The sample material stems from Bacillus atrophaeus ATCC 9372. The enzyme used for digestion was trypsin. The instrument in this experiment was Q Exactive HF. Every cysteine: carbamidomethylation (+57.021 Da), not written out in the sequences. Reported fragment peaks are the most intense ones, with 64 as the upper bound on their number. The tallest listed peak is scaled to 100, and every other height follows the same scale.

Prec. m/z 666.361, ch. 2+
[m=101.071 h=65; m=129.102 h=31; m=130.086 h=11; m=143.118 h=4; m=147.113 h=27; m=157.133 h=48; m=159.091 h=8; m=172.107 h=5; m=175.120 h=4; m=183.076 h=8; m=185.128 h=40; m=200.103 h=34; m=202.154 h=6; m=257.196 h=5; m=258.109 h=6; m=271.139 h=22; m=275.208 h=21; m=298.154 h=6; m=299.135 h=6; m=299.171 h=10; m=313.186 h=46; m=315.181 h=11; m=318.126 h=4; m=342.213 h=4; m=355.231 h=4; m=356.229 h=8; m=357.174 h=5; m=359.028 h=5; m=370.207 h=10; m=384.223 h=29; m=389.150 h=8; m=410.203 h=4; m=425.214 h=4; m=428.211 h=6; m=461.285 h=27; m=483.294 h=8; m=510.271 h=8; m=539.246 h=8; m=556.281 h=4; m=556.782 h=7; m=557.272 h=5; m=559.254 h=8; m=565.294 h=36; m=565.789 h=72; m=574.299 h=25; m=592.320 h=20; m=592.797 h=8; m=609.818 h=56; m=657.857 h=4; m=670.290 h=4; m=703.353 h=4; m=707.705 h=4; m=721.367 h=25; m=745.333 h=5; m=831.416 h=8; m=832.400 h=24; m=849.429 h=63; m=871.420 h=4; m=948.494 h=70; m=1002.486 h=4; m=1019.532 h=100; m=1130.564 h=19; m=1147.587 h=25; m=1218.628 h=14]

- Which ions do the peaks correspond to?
  y8+ at 1019.532, y9-NH3++ at 565.789, y7+ at 948.494, immonium Q at 101.071, y6+ at 849.429, y10++ at 609.818, a2+ at 157.133, b3+ at 313.186, b2+ at 185.128, y9-H2O++ at 565.294, AQ internal at 200.103, y1-H2O+ at 129.102, b4+ at 384.223, y1+ at 147.113, y3+ at 461.285, y9+ at 1147.587, y5+ at 721.367, y9++ at 574.299, y6-NH3+ at 832.400, AQA internal at 271.139, y2+ at 275.208, y4+ at 592.320, y9-NH3+ at 1130.564, y10+ at 1218.628, y1-NH3+ at 130.086, WK internal at 315.181, QAV internal at 299.171, AQAV internal at 370.207, y6-H2O+ at 831.416, immonium W at 159.091, b5+ at 483.294, QEM internal at 389.150, y8++ at 510.271, a4+ at 356.229, AVQE internal at 428.211, QE internal at 258.109, y2-H2O+ at 257.196, AQ-CO internal at 172.107, VQE internal at 357.174, y5-H2O+ at 703.353, MW internal at 318.126, y6++ at 425.214

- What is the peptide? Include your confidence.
    IAQAVQEMWKK: 0.99

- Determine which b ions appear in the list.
  b2, b3, b4 and b5.

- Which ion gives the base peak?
  That peak, m/z 1019.532, is y8+: the last 8 residues (AVQEMWKK), charge 1+.

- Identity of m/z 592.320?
  m/z 592.320 is identified as y4+, representing the last 4 residues (MWKK), charge 1+.